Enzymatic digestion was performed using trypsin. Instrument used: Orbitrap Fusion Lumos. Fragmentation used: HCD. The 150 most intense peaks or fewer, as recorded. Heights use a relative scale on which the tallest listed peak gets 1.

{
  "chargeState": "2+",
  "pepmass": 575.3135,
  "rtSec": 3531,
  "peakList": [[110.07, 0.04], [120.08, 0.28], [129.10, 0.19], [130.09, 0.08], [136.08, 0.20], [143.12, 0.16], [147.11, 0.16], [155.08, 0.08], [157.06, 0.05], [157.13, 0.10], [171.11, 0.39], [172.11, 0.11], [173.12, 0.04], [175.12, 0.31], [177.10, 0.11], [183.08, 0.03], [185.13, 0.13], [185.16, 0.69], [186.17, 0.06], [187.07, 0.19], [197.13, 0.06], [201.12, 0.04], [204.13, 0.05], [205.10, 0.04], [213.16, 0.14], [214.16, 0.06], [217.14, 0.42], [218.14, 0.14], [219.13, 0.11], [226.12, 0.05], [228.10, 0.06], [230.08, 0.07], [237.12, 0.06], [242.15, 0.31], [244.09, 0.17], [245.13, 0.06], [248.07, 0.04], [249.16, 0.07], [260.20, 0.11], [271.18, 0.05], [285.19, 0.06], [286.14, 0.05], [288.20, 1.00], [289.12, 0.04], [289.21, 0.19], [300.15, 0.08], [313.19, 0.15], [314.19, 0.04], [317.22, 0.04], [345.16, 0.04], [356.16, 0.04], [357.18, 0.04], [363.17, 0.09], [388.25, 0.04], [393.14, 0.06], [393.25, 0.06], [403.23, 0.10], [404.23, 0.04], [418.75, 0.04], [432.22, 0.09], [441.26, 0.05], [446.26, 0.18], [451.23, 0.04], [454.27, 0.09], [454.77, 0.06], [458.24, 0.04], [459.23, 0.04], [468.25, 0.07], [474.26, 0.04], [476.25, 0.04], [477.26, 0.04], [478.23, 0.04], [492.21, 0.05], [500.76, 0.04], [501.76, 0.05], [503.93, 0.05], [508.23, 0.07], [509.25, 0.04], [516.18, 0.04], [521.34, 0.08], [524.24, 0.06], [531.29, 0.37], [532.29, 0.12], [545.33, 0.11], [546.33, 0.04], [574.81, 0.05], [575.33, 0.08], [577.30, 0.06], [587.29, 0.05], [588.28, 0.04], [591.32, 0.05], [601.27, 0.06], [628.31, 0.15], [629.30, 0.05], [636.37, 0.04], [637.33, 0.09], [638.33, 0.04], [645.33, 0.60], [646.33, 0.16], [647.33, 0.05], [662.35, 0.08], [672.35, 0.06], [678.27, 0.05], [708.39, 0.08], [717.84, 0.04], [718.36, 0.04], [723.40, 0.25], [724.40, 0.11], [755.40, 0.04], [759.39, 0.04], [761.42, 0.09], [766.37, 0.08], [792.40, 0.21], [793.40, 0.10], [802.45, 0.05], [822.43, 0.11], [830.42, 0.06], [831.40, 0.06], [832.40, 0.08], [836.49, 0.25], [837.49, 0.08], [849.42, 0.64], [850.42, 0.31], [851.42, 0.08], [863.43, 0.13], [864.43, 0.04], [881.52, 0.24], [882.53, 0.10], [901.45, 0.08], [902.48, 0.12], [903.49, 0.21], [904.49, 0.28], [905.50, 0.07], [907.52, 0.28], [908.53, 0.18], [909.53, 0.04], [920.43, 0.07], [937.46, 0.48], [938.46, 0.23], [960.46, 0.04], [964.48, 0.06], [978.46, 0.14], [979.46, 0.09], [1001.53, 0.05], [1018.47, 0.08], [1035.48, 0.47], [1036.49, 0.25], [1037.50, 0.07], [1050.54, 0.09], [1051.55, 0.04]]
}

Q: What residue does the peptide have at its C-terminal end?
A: Lysine, i.e. K.

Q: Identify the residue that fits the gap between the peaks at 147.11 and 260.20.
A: Subtraction gives 113.09, which matches the residue mass of leucine or isoleucine (L/I) (113.08).

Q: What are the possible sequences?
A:
#1 VIDNYVGEIK	99%

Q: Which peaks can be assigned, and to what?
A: 185.16 a2, 937.46 y8, 938.46 y8 13C, 136.08 imm. Y, 129.10 y1-H2O, 446.26 y4, 147.11 y1, 213.16 b2, 260.20 y2, 822.43 y7, 545.33 y5, 1050.54 y9, 130.09 y1-NH3, 708.39 y6, 920.43 y8-NH3, 186.17 a2 13C, 546.33 y5 13C
Likely also present: LGEGFNGADLR/2 at m/z 574.79, with 171.11 b2, 175.12 y1, 288.20 y2, 300.15 b3, 403.23 y3, 474.26 y4, 531.29 y5, 645.33 y6, 792.40 y7, 849.42 y8, 978.46 y9, 1035.48 y10